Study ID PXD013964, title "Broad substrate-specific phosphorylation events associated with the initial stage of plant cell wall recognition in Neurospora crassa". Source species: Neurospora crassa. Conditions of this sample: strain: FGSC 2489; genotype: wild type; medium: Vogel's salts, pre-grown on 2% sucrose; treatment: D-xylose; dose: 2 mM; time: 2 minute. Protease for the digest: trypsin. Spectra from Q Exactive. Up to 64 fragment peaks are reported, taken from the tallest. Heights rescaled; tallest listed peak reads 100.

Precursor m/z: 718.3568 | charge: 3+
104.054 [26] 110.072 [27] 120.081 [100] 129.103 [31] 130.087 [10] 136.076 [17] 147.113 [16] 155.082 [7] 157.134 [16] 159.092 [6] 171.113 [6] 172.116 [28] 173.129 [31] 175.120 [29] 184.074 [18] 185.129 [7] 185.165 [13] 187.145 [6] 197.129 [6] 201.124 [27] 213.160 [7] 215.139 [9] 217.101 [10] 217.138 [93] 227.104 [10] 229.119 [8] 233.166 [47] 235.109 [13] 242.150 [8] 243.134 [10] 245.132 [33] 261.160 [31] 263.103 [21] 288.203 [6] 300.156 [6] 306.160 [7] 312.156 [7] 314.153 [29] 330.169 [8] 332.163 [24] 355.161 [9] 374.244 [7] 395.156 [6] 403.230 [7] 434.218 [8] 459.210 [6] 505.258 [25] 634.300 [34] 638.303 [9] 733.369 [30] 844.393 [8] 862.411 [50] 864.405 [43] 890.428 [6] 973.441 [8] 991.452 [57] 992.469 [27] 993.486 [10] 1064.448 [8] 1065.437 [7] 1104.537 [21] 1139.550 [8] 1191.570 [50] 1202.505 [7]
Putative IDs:
  FILVEGPEQ[Deamidated]FKPEYWNR (40%)
  none of these (60%)
Observed mass: 2152.049 Da
Interpreted peaks: 120.081 is imm. F; 136.076 is imm. Y; 159.092 is imm. W; 175.120 is y1+; 233.166 is a2+; 261.160 is b2+; 374.244 is b3+; 638.303 is y4+; 864.405 is y6+; 890.428 is y14++; 1139.550 is y8+